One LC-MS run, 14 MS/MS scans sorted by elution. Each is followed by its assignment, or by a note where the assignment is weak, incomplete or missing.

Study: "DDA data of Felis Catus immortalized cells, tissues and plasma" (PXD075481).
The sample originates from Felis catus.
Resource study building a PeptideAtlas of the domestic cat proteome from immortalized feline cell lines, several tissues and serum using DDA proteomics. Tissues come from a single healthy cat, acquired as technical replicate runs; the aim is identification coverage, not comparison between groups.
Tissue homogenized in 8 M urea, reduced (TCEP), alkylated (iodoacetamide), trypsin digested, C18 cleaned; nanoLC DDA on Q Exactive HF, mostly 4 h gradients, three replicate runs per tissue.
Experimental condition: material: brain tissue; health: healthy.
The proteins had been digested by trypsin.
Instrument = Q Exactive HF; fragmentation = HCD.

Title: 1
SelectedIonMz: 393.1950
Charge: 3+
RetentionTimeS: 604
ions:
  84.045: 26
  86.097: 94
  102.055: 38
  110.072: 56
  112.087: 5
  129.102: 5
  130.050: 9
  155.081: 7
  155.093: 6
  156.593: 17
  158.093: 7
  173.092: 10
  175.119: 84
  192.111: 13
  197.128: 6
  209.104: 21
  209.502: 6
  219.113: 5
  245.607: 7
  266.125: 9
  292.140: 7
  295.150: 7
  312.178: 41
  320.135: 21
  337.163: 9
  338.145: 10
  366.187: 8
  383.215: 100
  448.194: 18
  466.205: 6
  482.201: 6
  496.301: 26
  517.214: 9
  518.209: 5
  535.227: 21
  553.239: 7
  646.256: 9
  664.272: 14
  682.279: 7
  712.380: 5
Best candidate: EAHQSEIAHR
Probability: 99%
Alternative assignments: none
Intensity explained: 90% | Order taken from the database: E1-H3
Ion assignments:
mz,ion
84.045,immonium E-H2O
86.097,immonium L/I
102.055,a1
110.072,immonium H
112.087,immonium R-NH3
156.593,y2 2+
158.093,y1-NH3
173.092,a2
175.119,y1
192.111,y3 2+
209.104,int. AH
266.125,int. HQ
295.150,y2-NH3
312.178,y2
320.135,b3-H2O
337.163,int. AHQ
338.145,b3
366.187,y3-NH3
383.215,y3
448.194,b4-H2O
466.205,b4
482.201,int. HQSE
496.301,y4
535.227,b5-H2O
553.239,b5
664.272,b6-H2O
682.279,b6
712.380,y6

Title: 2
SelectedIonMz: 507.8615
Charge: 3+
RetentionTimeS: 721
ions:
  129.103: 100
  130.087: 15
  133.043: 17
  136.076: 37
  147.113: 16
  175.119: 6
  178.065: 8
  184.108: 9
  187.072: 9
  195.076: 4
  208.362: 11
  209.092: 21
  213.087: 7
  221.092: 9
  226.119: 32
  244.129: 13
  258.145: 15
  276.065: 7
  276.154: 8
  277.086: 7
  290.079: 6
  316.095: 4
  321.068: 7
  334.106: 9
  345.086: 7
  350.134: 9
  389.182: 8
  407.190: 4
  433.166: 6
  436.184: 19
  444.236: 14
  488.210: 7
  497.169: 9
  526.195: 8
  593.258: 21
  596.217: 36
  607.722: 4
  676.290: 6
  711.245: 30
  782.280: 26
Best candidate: DKYGEM[Oxidation]ADC[Carbamidomethyl]C[Carbamidomethyl]EK
Probability: 99%
Alternative assignments: none
Intensity explained: 81% | Order taken from the database: D1-K2, G4-E5
Ion assignments:
mz,ion
129.103,y1-H2O
130.087,y1-NH3
133.043,immonium C(cam)
136.076,immonium Y
147.113,y1
187.072,int. GE
221.092,int. YG
226.119,b2-H2O
244.129,b2
258.145,y2-H2O
276.065,int. DC[Carbamidomethyl]
276.154,y2
277.086,int. EM[Oxidation]
290.079,int. C[Carbamidomethyl]E
316.095,int. GEM[Oxidation]-H2O
321.068,int. C[Carbamidomethyl]C[Carbamidomethyl]
334.106,int. GEM[Oxidation]
350.134,int. YGE
389.182,b3-H2O
407.190,b3
436.184,y3
497.169,int. YGEM[Oxidation]
593.258,b5
596.217,y4
676.290,b6-CH4SO
711.245,y5
782.280,y6

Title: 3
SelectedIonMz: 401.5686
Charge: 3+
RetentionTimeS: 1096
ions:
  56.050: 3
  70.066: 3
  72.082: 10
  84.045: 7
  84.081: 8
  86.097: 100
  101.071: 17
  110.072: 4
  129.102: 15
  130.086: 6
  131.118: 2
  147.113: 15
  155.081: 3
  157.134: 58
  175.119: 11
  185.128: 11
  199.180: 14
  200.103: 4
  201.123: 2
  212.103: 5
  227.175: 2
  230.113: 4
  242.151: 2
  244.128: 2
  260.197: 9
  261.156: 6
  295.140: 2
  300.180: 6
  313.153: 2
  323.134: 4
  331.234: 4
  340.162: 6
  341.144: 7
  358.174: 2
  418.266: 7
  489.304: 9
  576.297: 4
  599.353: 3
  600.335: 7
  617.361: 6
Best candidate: KDSQNRTLLK
Probability: 90%
Alternative assignments: none
Intensity explained: 48% | Order taken from the database: K1-D2, S3-Q4, N5-L8
Ion assignments:
mz,ion
84.045,immonium Q-NH3
84.081,immonium K-NH3
86.097,immonium L/I
101.071,immonium Q
129.102,y1-H2O
130.086,y1-NH3
147.113,y1
230.113,b4 2+
244.128,b2
260.197,y2
313.153,b3-H2O

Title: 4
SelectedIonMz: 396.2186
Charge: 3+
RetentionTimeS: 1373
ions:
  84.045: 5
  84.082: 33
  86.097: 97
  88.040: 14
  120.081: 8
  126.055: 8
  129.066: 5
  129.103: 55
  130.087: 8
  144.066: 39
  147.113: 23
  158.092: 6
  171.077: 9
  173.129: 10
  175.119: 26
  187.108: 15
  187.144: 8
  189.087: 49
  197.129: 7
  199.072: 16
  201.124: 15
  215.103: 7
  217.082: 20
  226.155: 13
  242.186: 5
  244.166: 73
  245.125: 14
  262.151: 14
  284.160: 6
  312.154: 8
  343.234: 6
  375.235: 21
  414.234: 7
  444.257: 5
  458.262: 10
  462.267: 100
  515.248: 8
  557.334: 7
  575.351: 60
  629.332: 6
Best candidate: SSPKIDRDLR
Probability: 60%
Alternative assignments: anything else, probability 40%
Ion assignments:
mz,ion
84.082,immonium K-NH3
86.097,immonium L/I
88.040,immonium D
158.092,y1-NH3
175.119,y1

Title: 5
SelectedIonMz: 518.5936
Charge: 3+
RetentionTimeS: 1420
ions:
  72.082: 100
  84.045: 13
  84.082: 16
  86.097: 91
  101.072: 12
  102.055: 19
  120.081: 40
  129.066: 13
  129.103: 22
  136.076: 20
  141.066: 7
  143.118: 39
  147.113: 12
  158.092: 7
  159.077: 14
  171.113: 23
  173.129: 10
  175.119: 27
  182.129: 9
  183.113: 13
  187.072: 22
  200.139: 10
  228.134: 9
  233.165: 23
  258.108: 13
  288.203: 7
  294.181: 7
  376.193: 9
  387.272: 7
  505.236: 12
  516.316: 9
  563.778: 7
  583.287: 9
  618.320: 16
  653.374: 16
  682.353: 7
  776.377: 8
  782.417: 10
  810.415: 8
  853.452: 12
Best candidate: VAGEAGSEAEHEVLR
Probability: 99%
Alternative assignments: none
Intensity explained: 66% | Order taken from the database: V1-A2, E4-A5, G6-E8
Ion assignments:
mz,ion
72.082,immonium V
84.045,immonium E-H2O
86.097,immonium L/I
101.072,int. AG-CO
102.055,immonium E
129.066,int. AG
143.118,a2
158.092,y1-NH3
159.077,int. GE-CO
171.113,b2
175.119,y1
187.072,int. GE
200.139,a3
228.134,b3
258.108,int. AGE
288.203,y2
387.272,y3
516.316,y4
563.778,y10 2+
653.374,y5
782.417,y6
853.452,y7

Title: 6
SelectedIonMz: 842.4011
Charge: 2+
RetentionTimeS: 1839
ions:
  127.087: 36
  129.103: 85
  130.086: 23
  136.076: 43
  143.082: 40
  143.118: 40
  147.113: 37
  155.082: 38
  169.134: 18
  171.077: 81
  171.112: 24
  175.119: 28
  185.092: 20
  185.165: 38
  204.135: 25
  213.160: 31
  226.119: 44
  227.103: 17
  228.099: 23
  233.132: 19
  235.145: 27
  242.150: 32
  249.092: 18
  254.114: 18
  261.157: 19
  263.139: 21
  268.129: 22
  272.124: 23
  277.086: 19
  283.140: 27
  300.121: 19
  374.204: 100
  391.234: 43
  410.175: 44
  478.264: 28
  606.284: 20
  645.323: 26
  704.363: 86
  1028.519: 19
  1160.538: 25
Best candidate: GISC[Carbamidomethyl]M[Oxidation]NTTVPESPFK
Probability: 90%
Alternative assignments: none
Intensity explained: 35% | Order taken from the database: G1-I2, S3-V9, P10-E11, P13-F14
Ion assignments:
mz,ion
129.103,y1-H2O
130.086,y1-NH3
143.118,a2
147.113,y1
171.112,b2
374.204,y3-NH3
391.234,y3
478.264,y4
704.363,y6

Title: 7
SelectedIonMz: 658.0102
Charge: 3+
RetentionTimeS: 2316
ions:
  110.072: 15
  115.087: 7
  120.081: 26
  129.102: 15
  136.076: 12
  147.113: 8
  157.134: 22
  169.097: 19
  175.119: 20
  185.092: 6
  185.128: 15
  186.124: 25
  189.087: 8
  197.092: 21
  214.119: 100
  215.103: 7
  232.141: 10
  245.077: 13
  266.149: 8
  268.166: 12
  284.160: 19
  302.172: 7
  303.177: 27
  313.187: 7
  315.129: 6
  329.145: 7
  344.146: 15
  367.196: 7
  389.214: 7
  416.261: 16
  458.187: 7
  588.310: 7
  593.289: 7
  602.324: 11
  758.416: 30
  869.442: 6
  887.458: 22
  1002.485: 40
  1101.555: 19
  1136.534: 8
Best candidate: AAPSVTLFPPSNEELSANK
Probability: 60%
Alternative assignments: anything else, probability 40%
Ion assignments:
mz,ion
115.087,a2
120.081,immonium F
129.102,y1-H2O
147.113,y1
593.289,y11 2+
Apparently also in the isolation window: VNVDEVGGEALGR/2 at m/z 657.84, with y1 175.119, b2 214.119, y2 232.141, b3 313.187, y4 416.261, y6 602.324, y8 758.416, y9 887.458, y10 1002.485, y11 1101.555

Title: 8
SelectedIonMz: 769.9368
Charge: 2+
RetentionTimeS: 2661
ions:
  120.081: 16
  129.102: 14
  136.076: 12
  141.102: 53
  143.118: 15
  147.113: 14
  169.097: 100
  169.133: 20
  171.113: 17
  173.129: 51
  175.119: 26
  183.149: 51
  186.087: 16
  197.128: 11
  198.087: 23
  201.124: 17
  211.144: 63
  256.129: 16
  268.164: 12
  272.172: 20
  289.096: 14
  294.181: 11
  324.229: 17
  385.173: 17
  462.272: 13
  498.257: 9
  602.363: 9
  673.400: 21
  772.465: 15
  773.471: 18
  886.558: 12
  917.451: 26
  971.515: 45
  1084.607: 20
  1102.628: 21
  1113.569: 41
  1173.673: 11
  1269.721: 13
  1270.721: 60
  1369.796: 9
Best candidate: GIGQVLPTQLVEER
Probability: 90%
Alternative assignments: none
Intensity explained: 13% | Order taken from the database: G1-I2, G3-V5, P7-E13
Ion assignments:
mz,ion
143.118,a2
171.113,b2
175.119,y1
971.515,y8
1084.607,y9
Apparently also in the isolation window: APVPASELVAAGVLSR/2 at m/z 768.94, with b2 169.097, b3 268.164, y6 602.363, y7 673.400, y8 772.465, y13 1269.721

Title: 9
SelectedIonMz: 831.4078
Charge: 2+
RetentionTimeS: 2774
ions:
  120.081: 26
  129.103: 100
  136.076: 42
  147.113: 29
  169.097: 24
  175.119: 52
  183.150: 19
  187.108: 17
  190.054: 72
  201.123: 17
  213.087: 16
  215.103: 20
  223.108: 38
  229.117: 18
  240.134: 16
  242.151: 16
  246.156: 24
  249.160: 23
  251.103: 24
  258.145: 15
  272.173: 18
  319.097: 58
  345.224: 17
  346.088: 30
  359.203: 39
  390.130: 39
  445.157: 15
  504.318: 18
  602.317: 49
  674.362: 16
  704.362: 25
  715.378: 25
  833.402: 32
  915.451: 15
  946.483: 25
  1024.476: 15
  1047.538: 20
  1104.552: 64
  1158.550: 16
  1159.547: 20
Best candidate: VDDDLGTIESLEEAR
Probability: 99%
Alternative assignments: none
Intensity explained: 31% | Order taken from the database: V1-D2, S10-L11
Ion assignments:
mz,ion
175.119,y1
187.108,a2
215.103,b2
246.156,y2
346.088,int. DDD
445.157,b4
704.362,y6
833.402,y7
946.483,y8
1047.538,y9
1104.552,y10
1158.550,b11
1159.547,b11 isotope

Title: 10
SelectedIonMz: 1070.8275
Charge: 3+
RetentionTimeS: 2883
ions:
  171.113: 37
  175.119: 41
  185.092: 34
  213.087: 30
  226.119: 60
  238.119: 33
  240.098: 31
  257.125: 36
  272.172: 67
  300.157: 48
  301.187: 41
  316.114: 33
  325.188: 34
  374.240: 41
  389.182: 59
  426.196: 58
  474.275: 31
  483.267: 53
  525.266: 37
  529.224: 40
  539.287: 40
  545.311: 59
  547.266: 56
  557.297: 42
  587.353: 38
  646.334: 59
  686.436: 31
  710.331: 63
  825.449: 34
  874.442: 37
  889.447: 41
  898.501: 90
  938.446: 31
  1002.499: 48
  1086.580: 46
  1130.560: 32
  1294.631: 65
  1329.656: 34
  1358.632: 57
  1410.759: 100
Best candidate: VAEDLESEGLM[Oxidation]AEEVQAAQQQEVYGAM[Oxidation]PR
Probability: 90%
Alternative assignments: none
Intensity explained: 33% | Order taken from the database: V1-A2, D4-Q21, E22-V23, G25-M27
Ion assignments:
mz,ion
171.113,b2
175.119,y1
272.172,y2
300.157,b3
483.267,y5-CH4SO
547.266,y5
646.334,y6-CH4SO
710.331,y6
874.442,y8-CH4SO
938.446,y8
1002.499,y9-CH4SO
1130.560,y10-CH4SO
1329.656,y12-CH4SO
Apparently also in the isolation window: APSFGISAPQVSTPDVNVNLK/2 at m/z 1071.06, with y3 374.240, y5 587.353, y8 898.501, y10 1086.580, y13 1410.759

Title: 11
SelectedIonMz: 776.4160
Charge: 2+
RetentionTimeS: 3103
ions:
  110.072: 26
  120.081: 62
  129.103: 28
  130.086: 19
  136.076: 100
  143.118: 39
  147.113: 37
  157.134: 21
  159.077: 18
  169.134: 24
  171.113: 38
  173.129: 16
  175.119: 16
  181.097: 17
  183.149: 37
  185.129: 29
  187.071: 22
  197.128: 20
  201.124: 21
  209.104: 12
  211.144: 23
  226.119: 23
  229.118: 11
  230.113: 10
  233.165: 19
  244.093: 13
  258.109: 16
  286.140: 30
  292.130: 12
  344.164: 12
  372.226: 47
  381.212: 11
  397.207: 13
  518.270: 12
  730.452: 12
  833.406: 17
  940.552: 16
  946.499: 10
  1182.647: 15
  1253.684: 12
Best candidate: AGYSPVM[Oxidation]LTALATLK
Probability: 55%
Alternative assignments: EGLRGPRGDQGPVGR at M+1, probability 5%; anything else, probability 40%
More than one peptide fits the precursor and some of the fragments.
Ion assignments under the best match:
mz,ion
129.103,y1-H2O
130.086,y1-NH3
136.076,immonium Y
147.113,y1
292.130,b3

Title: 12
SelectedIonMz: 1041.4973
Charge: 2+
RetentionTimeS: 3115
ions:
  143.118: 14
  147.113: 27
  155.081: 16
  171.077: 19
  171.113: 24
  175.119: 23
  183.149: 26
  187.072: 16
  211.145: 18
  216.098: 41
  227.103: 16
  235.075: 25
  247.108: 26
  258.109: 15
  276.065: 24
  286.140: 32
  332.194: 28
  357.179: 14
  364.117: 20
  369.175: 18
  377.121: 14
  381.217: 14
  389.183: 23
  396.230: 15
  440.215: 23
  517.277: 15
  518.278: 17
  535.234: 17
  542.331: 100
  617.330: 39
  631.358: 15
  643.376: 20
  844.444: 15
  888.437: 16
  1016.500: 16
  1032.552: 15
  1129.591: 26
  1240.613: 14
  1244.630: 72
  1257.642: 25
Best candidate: NTDC[Carbamidomethyl]FSLPDFGNATPIGQK
Probability: 90%
Alternative assignments: none
Intensity explained: 32% | Order taken from the database: N1-T2, D3-L7, P8-D9, F10-A13, P15-I16, G17-Q18
Ion assignments:
mz,ion
147.113,y1
216.098,b2
332.194,y3
542.331,y5
643.376,y6
1032.552,y10
1244.630,y12

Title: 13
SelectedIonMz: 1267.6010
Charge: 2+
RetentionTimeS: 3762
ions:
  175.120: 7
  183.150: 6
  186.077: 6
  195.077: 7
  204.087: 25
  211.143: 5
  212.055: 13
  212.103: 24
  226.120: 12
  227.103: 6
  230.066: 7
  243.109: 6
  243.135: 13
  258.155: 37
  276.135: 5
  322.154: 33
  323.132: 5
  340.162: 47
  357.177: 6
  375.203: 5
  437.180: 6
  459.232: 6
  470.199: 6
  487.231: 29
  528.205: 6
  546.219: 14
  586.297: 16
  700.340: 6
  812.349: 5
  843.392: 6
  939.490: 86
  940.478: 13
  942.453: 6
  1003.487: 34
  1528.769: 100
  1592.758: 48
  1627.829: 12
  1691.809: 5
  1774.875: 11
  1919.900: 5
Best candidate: IENPNQFVPLYTDPQEVLDM[Oxidation]R
Probability: 90%
Alternative assignments: none
Intensity explained: 71% | Order taken from the database: I1-E2, P4-F7, P9-D13, P14-L18
Ion assignments:
mz,ion
175.120,y1
243.135,b2
258.155,y2-CH4SO
322.154,y2
340.162,int. PNQ
357.177,b3
375.203,int. QFV
437.180,y3
487.231,int. PNQF
586.297,int. PNQFV
843.392,b7
939.490,y8-CH4SO
942.453,b8
1003.487,y8
1528.769,y13-CH4SO
1592.758,y13
1627.829,y14-CH4SO
1691.809,y14

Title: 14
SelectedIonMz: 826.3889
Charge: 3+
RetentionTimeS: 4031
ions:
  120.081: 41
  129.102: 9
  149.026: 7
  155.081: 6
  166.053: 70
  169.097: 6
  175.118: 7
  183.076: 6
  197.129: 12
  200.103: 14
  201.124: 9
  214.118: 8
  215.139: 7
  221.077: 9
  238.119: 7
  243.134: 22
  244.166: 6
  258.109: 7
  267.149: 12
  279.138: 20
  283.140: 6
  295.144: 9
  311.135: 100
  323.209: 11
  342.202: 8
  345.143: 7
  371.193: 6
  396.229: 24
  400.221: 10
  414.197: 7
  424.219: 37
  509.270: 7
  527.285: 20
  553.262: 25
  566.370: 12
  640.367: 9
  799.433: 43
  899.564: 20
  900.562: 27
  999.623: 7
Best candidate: VNC[Carbamidomethyl]SDSEFAQALTAAIPPESLTR
Probability: 60%
Alternative assignments: anything else, probability 40%
Ion assignments:
mz,ion
120.081,immonium F
175.118,y1
214.118,b2
400.221,y7 2+
799.433,y7